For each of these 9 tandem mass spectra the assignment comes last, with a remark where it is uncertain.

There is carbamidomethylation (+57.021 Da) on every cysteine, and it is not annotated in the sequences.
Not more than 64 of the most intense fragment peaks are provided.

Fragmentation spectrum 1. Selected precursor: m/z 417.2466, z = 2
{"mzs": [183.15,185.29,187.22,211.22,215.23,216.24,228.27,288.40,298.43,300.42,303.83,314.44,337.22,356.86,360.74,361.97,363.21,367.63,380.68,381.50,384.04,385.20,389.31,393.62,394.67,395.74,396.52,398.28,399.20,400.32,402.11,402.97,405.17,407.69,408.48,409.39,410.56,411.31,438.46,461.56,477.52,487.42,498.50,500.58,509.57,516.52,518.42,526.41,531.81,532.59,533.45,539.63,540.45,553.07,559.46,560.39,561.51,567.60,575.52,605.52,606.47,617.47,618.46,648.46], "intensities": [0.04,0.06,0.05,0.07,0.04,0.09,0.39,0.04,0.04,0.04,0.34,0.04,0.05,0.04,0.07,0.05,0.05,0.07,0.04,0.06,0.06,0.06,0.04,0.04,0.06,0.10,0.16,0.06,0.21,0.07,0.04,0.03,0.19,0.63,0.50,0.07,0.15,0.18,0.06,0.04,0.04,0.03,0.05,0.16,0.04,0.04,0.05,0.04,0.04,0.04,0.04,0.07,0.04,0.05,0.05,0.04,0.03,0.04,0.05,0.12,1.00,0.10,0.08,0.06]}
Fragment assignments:
- 606.47: y6
- 228.27: b2
- 303.83: y6++
- 396.52: y4
- 211.22: b2-NH3
- 438.46: b4
- 185.29: y1
- 518.42: b5-NH3
Top candidate: INPLPGGR[Label:13C(6)15N(4)] (prob. 98%)
Cleavages seen: 3 of 7 | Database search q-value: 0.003 | Neutral mass: 832.479 Da | Order not fixed by the main ion series: I1-N2, P3-L4, P5-G7

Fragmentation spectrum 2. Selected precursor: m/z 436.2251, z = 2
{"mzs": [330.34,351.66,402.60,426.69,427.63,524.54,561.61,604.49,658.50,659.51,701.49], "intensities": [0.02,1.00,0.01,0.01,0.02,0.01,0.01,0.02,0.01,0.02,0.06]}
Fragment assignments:
- 351.66: y6++
Top candidate: GLPFGCSK[Label:13C(6)] (prob. 60%)
Neutral mass: 870.436 Da

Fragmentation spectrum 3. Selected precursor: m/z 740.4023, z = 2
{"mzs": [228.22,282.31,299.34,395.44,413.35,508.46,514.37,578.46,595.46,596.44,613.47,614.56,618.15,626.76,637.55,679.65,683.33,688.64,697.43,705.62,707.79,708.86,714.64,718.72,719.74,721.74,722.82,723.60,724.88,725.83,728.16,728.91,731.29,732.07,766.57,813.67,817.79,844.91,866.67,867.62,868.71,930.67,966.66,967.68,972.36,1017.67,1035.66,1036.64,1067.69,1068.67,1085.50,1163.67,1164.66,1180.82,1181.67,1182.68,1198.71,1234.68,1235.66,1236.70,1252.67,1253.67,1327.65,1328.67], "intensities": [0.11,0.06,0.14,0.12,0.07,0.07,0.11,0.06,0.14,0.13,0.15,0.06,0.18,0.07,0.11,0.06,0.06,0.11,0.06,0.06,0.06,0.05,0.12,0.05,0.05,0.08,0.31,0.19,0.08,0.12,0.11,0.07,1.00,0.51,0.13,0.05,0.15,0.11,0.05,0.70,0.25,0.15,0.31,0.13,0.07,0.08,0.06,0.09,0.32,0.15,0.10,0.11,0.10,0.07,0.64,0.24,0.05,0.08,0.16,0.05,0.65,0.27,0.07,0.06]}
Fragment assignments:
- 731.29: p-H2O++
- 867.62: y7
- 1252.67: y11
- 1181.67: y10
- 1067.69: y9
- 966.66: y8
- 1253.67: y11 isotope
- 868.71: y7 isotope
- 1182.68: y10 isotope
- 618.15: y11-H2O++
- 613.47: b6
- 299.34: b3
- 595.46: b6-H2O
- 766.57: y6
- 967.68: y8 isotope
- 395.44: y3
- 714.64: b7
- 1163.67: y10-H2O
- 228.22: b2
- 637.55: y5
- 514.37: b5
- 1164.66: y10-H2O isotope
- 508.46: y4
- 1180.82: b11-H2O
- 413.35: b4
- 697.43: b7-NH3
- 614.56: b6 isotope
- 1198.71: b11
Top candidate: NLANTVTEEILEK[Label:13C(6)] (prob. 99%)
Cleavages seen: 10 of 12 | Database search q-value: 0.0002 | Neutral mass: 1478.790 Da | Order not fixed by the main ion series: N1-L2, E12-K13

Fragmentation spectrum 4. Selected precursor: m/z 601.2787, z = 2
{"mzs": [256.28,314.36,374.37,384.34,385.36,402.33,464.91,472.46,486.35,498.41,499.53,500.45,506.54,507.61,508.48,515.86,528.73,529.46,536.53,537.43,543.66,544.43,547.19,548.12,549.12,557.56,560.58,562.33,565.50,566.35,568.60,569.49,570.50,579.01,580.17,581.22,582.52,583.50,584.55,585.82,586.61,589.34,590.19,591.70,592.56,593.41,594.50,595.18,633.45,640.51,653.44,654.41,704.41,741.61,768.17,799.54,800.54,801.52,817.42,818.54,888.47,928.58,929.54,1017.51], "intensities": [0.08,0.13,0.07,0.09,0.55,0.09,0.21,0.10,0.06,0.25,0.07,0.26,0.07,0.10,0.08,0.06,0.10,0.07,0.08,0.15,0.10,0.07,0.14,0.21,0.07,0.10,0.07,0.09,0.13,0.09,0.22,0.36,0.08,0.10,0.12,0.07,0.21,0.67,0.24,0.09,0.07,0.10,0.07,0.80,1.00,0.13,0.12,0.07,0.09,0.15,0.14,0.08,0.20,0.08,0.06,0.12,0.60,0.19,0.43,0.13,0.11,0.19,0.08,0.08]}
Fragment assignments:
- 592.56: p-H2O++
- 800.54: y7
- 385.36: y3
- 817.42: b8
- 569.49: y5
- 500.45: y9++
- 498.41: y4
- 464.91: y8++
- 704.41: b7
- 801.52: y7 isotope
- 928.58: y8
- 640.51: y6
- 314.36: y2
- 818.54: b8 isotope
- 799.54: b8-H2O
- 888.47: b9
- 562.33: b5
- 402.33: b4
- 633.45: b6
- 384.34: b4-H2O
- 929.54: y8 isotope
- 1017.51: b10
- 570.50: y5 isotope
- 256.28: b3-H2O
- 499.53: y4 isotope
- 374.37: a4
Top candidate: DSAQCAAIAER[Label:13C(6)15N(4)] (prob. 99%)
Cleavages seen: 9 of 10 | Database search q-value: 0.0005 | Neutral mass: 1200.543 Da | Order not fixed by the main ion series: D1-S2

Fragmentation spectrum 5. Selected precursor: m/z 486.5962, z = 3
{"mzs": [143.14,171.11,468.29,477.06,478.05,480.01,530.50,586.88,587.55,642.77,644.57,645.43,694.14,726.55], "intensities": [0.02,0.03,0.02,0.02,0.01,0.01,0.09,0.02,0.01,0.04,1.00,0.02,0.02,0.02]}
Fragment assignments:
- 644.57: y11++
- 530.50: y9++
- 171.11: b2
- 586.88: y10++
- 694.14: y12++
Top candidate: AVDIPHMDIEALK[Label:13C(6)] (prob. 90%)
Cleavages seen: 4 of 12 | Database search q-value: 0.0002 | Neutral mass: 1456.767 Da | Order not fixed by the main ion series: P5-K13

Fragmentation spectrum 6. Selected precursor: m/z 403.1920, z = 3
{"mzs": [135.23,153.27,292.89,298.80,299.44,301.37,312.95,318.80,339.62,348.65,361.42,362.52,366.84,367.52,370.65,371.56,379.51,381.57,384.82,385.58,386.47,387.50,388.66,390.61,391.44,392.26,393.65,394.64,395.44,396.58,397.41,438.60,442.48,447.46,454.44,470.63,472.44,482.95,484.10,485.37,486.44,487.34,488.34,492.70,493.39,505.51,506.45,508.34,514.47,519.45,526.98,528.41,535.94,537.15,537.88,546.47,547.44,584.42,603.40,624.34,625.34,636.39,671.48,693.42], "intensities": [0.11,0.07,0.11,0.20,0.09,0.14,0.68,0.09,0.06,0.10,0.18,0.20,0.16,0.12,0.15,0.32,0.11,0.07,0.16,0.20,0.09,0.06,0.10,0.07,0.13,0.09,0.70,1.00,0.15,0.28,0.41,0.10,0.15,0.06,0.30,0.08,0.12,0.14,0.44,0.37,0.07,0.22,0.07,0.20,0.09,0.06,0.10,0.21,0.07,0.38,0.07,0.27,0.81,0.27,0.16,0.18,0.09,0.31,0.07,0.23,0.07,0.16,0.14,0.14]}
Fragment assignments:
- 535.94: y9++
- 312.95: b5++
- 397.41: p-H2O+++
- 519.45: b9-H2O++
- 485.37: y4
- 584.42: y5
- 454.44: y8++
- 528.41: b9++
- 624.34: b5
- 487.34: b4
- 362.52: b6++
- 492.70: b8++
- 361.42: y6++
- 442.48: b7++
- 301.37: b2
- 292.89: y5++
- 135.23: y1-H2O
- 488.34: b4 isotope
- 625.34: b5 isotope
- 486.44: y4 isotope
- 153.27: y1
- 526.98: y9-H2O++
Top candidate: HYGEHVCTAK[Label:13C(6)] (prob. 99%)
Cleavages seen: 8 of 9 | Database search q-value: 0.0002 | Neutral mass: 1206.554 Da | Order not fixed by the main ion series: G3-E4

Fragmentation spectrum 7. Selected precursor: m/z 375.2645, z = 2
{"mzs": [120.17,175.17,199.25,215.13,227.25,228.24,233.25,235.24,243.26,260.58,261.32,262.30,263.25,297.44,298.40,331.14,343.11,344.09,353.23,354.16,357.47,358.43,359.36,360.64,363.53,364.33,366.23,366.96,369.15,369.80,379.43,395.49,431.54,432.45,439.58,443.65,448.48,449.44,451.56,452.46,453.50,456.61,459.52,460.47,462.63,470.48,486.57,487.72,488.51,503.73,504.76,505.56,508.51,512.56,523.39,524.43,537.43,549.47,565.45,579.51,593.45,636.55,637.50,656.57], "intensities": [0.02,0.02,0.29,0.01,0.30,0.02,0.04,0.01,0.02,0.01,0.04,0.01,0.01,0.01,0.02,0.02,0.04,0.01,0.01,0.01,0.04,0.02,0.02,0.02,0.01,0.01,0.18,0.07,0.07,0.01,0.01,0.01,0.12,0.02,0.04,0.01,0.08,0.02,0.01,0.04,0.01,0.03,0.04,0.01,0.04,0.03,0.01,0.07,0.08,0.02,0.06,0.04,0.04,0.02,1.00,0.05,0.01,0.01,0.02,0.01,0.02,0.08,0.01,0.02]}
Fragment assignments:
- 523.39: y5
- 227.25: b2
- 199.25: a2
- 366.23: p-H2O++
- 636.55: y6
- 524.43: y5 isotope
- 452.46: y4
- 298.40: b3
- 453.50: y4 isotope
- 637.50: y6 isotope
Top candidate: LLASLVK[Label:13C(6)] (prob. 80%)
Neutral mass: 748.514 Da

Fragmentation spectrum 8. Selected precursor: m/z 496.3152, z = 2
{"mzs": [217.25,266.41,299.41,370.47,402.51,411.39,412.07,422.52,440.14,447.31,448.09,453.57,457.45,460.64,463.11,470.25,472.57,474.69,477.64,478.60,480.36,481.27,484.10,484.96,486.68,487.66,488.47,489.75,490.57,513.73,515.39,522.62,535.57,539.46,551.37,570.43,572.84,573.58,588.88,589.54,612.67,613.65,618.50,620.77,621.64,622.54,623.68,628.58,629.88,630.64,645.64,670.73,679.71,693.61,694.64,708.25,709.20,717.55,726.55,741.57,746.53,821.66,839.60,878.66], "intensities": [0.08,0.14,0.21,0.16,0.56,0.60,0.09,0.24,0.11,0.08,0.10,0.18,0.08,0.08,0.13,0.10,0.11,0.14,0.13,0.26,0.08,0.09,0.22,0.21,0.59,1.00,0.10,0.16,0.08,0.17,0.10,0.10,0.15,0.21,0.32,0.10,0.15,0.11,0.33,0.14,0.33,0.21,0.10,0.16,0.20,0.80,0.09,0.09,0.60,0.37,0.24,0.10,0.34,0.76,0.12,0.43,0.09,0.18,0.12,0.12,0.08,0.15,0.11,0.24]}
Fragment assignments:
- 487.66: p-H2O++
- 622.54: y6
- 693.61: y7
- 411.39: y8++
- 878.66: y9
- 422.52: y4
- 299.41: b3
- 370.47: b4
- 821.66: y8
- 535.57: y5
- 266.41: y2
- 726.55: b8
- 694.64: y7 isotope
- 839.60: b9
- 570.43: b6
- 623.68: y6 isotope
- 457.45: b5
Top candidate: LGQASLGVIK[Label:13C(6)] (prob. 99%)
Cleavages seen: 8 of 9 | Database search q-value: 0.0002 | Neutral mass: 990.616 Da | Order not fixed by the main ion series: G7-V8

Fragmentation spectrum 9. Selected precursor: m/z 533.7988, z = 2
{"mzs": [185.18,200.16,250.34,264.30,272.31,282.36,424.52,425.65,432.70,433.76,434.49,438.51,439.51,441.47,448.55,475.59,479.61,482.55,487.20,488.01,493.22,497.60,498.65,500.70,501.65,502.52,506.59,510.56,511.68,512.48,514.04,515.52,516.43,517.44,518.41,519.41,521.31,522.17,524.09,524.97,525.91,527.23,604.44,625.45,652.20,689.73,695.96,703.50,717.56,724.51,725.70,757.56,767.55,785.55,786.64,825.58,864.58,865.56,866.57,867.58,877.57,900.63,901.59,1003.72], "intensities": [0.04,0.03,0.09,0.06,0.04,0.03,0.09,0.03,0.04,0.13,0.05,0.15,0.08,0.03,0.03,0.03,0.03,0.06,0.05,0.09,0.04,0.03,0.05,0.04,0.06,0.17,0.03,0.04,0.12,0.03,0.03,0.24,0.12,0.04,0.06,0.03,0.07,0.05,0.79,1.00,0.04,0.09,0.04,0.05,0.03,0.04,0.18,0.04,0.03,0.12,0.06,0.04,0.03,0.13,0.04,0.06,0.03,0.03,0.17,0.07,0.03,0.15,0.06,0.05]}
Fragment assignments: nothing assigned
Top candidate: none found
Neutral mass: 1065.583 Da

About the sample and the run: Sample species: Homo sapiens. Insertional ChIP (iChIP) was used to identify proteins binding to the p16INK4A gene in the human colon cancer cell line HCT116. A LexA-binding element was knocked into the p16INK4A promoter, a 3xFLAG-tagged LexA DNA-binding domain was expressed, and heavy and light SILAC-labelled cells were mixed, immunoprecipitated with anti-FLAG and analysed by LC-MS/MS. SILAC heavy/light cells mixed, anti-FLAG iChIP, short SDS-PAGE cut into 6 gel pieces, in-gel trypsin digestion; nano-LC C18 reversed phase on LTQ Orbitrap Velos. Sample conditions: strain: HCT116; material: cells; treatment: anti-FLAG immunoprecipitation (iChIP of p16INK4A locus). The enzyme used for digestion was trypsin. The instrument in this experiment was LTQ Orbitrap Velos; ions were fragmented by CID. Fragment masses are of low resolution, good to about 0.5 m/z.